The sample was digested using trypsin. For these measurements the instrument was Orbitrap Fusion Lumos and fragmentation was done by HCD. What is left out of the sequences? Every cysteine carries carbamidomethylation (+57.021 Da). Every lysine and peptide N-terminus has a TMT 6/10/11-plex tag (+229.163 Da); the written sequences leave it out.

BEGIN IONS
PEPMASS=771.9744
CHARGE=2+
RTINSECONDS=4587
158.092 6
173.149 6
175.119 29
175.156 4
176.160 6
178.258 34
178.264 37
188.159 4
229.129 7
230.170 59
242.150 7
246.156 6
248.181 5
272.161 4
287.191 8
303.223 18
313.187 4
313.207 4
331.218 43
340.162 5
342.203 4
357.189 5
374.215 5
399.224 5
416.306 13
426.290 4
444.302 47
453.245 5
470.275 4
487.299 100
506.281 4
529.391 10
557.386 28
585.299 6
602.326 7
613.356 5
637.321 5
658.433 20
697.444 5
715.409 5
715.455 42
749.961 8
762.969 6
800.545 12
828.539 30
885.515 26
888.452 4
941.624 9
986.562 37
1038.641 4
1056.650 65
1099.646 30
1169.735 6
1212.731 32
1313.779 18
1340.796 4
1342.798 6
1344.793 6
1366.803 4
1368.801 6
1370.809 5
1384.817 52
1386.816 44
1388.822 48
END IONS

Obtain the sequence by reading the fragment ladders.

Charge 2+ and m/z 771.9744 put the neutral mass of the precursor at 1541.934 Da.

y ions, from the C-terminus, starting at water plus a proton (19.018):
y1 175.119: +156.101 = R
y2 246.156: +71.037 = A
y3 374.215: +128.059 = Q
y4 487.299: +113.084 = L/I
y5 602.326: +115.027 = D
y6 715.409: +113.083 = L/I
y8 885.515: +170.106 = a gap that may be A + V, or G + L/I (this step gives no order)
y9 986.562: +101.047 = T
y10 1099.646: +113.084 = L/I
y11 1212.731: +113.085 = L/I
Remaining mass between the last y ion and MH+: 330.21 = T with the terminal +229.16

Reading from the N-terminal end, the b series starts at a proton (1.007):
b1 331.218: +330.211 = T with the terminal +229.16
b2 444.302: +113.084 = L/I
b3 557.386: +113.084 = L/I
b4 658.433: +101.047 = T
b5 715.455: +57.022 = G
b6 828.539: +113.084 = L/I
b7 941.624: +113.085 = L/I
b8 1056.650: +115.026 = D
b9 1169.735: +113.085 = L/I
From the last b ion up to MH+ less water: 355.20 = an open gap

It matches TLLTGLLDLQAR, which is 1541.934 Da by calculation. The ladders do not distinguish L from I.

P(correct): 99%
Marked peaks:
| m/z | ion |
|---|---|
| 158.092 | y(1)-NH3 |
| 175.119 | y(1) |
| 229.129 | y(2)-NH3 |
| 230.170 | tag ion |
| 242.150 | int(LQ) |
| 246.156 | y(2) |
| 272.161 | int(LTG) |
| 303.223 | a(1) |
| 313.187 | int(LQA) |
| 331.218 | b(1) |
| 342.203 | int(LLD) |
| 357.189 | y(3)-NH3 |
| 374.215 | y(3) |
| 399.224 | int(GLLD) |
| 416.306 | a(2) |
| 426.290 | b(2)-H2O |
| 444.302 | b(2) |
| 470.275 | y(4)-NH3 |
| 487.299 | y(4) |
| 529.391 | a(3) |
| 557.386 | b(3) |
| 585.299 | y(5)-NH3 |
| 602.326 | y(5) |
| 658.433 | b(4) |
| 697.444 | b(5)-H2O |
| 715.409 | y(6) |
| 715.455 | b(5) |
| 762.969 | precursor-H2O++ |
| 800.545 | a(6) |
| 828.539 | b(6) |
| 885.515 | y(8) |
| 941.624 | b(7) |
| 986.562 | y(9) |
| 1038.641 | b(8)-H2O |
| 1056.650 | b(8) |
| 1099.646 | y(10) |
| 1169.735 | b(9) |
| 1212.731 | y(11) |